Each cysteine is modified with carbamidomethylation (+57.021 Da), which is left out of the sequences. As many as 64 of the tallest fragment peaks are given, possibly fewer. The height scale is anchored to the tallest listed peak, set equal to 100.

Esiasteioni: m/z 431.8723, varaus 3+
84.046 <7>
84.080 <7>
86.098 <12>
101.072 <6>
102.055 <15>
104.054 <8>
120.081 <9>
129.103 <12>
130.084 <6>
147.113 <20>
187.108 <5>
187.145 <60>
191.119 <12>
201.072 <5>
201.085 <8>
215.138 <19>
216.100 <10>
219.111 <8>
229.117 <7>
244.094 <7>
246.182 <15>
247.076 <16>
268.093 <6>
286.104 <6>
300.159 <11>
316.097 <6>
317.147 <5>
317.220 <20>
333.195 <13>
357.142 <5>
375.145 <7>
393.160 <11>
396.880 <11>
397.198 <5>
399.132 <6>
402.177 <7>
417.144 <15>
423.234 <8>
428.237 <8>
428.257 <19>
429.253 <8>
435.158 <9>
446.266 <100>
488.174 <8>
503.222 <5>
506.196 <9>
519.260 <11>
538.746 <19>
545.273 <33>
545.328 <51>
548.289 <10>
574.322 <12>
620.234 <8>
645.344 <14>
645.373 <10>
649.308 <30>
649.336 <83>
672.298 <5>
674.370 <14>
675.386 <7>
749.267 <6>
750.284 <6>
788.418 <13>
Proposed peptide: MDSTANEVEAVK
Confidence: almost certain, 99%
Modifications: none; Molecular formula: C52H88N14O22S; Error: +2.5 ppm; Intensity explained: 43%; Backbone bonds with an ion: 9 of 11; Protein match: Protein disulfide-isomerase (P4HB, P07237); Position in protein: 425-436; Observed mass: 1292.595 Da; Residues the ladder does not order: M1-D2, S3-T4
Interpreted peaks: 84.046 (Imm-E-H2O), 84.080 (Imm-K-NH3), 102.055 (Imm-E), 104.054 (Imm-M), 129.103 (y1-H2O), 147.113 (y1), 246.182 (y2), 247.076 (b2), 300.159 (VEA internal), 316.097 (b3-H2O), 317.220 (y3), 417.144 (b4-H2O), 428.257 (y4-H2O), 435.158 (b4), 446.266 (y4), 488.174 (b5-H2O), 506.196 (b5), 545.328 (y5), 620.234 (b6), 674.370 (y6), 749.267 (b7), 788.418 (y7)

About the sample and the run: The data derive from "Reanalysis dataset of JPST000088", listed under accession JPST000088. Organism(s): Homo sapiens. Raw data were re-searched with three search engines and a combined score under target-decoy FDR control. Runs are repeated analyses of the same fibroblast line, with no experimental groups. For digestion, trypsin was used. Instrument used: TripleTOF 5600.